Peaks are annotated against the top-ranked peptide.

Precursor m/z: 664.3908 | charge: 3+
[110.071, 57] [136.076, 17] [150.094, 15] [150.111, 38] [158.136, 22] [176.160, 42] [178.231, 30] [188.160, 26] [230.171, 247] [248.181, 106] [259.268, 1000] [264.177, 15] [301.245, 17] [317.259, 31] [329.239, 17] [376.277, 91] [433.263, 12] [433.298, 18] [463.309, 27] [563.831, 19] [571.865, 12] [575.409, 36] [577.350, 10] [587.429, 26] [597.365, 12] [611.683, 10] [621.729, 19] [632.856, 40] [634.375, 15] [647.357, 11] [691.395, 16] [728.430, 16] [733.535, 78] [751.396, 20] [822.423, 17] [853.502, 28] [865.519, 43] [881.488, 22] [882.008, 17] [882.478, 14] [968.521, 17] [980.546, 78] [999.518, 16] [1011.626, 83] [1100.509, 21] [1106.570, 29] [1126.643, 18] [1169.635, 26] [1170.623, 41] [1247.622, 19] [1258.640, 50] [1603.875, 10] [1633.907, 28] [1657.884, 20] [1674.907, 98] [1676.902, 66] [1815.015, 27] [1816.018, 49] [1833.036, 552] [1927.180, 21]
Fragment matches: [(376.277, "y1"), (733.535, "y2"), (1011.626, "y4"), (1126.643, "y5"), (563.831, "y5++"), (587.429, "b1"), (865.519, "b3"), (433.263, "b3++"), (980.546, "b4"), (1258.640, "b6"), (136.076, "Imm-Y"), (230.171, "intact tag")]
Candidates:
- [TMT6plex]-K[TMT6plex]YDDYDK[TMT6plex]K[TMT6plex]: 90%
Theoretical neutral mass: 1990.1547 Da; Bonds covered: 5 of 7; Protein: Spore coat protein C (cotC, P07790); Location: 37-44; Organism: Bacillus subtilis; Measured neutral mass: 1990.151 Da

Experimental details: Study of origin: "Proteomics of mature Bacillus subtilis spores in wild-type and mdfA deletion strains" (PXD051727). The sample under study is from Bacillus subtilis PY79. Sample details: strain: PY79; material: mature spores; extract: high pH reversed-phase peptide fraction; fraction: 5. Digestion protease: trypsin. The instrument in this experiment was Orbitrap Fusion.